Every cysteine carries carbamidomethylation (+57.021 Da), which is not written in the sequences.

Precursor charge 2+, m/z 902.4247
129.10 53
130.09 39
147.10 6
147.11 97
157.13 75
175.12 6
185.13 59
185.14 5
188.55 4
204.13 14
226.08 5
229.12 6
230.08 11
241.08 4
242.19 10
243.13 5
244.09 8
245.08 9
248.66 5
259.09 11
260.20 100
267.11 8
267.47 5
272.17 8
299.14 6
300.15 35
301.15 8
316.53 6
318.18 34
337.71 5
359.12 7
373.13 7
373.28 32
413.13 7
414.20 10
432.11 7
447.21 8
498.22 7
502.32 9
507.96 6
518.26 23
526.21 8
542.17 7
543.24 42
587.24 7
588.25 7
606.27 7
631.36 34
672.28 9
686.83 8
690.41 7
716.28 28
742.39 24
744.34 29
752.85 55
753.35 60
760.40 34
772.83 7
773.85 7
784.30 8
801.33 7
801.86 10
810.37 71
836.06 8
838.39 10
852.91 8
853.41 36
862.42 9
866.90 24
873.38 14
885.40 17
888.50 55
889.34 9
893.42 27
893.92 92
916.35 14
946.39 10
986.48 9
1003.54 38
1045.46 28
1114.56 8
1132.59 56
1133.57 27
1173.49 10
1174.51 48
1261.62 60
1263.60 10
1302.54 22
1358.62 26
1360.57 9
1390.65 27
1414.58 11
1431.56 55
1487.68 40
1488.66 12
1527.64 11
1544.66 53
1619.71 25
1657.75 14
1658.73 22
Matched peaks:
147.11  y(1)
260.20  y(2)
373.28  y(3)
502.32  y(4)
631.36  y(5)
760.40  y(6)
888.50  y(7)
1003.54  y(8)
1132.59  y(9)
1261.62  y(10)
1390.65  y(11)
752.85  y(12)^2+
1619.71  y(13)
810.37  y(13)^2+
866.90  y(14)^2+
185.13  b(2)
300.15  b(3)
414.20  b(4)
543.24  b(5)
672.28  b(6)
801.33  b(7)
916.35  b(8)
1173.49  b(10)
587.24  b(10)^2+
1302.54  b(11)
1431.56  b(12)
716.28  b(12)^2+
1544.66  b(13)
772.83  b(13)^2+
1657.75  b(14)
129.10  y(1)-H2O
130.09  y(1)-NH3
242.19  y(2)-H2O
742.39  y(6)-H2O
1114.56  y(9)-H2O
686.83  y(11)-H2O^2+
1487.68  y(12)-NH3
744.34  y(12)-NH3^2+
801.86  y(13)-NH3^2+
526.21  b(5)-NH3
784.30  b(7)-NH3
1527.64  b(13)-NH3
157.13  a(2)
893.42  parent-H2O^2+
893.92  parent-NH3^2+
226.08  int(NE-H2O)
229.12  int(LD)
230.08  int(DN)
241.08  int(EE-H2O)
243.13  int(EI)
244.09  int(NE)
245.08  int(ED)
259.09  int(EE)
359.12  int(DNE)
753.35  y(12)^2+ isotope
ID: ALDNEEEDKEEEIIK, 99%
Mods: none
Calculated mass: 1802.8422 Da
Explained intensity: 75%
Backbone bonds with an ion: 14 of 14
From protein: ATP-binding cassette sub-family F member 1 (ABCF1, Q8NE71)
Protein positions: 195-209
Measured neutral mass: 1802.835 Da
Order taken from the database: none

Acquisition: Origin (species): Homo sapiens. Peptide fragmentation: HCD.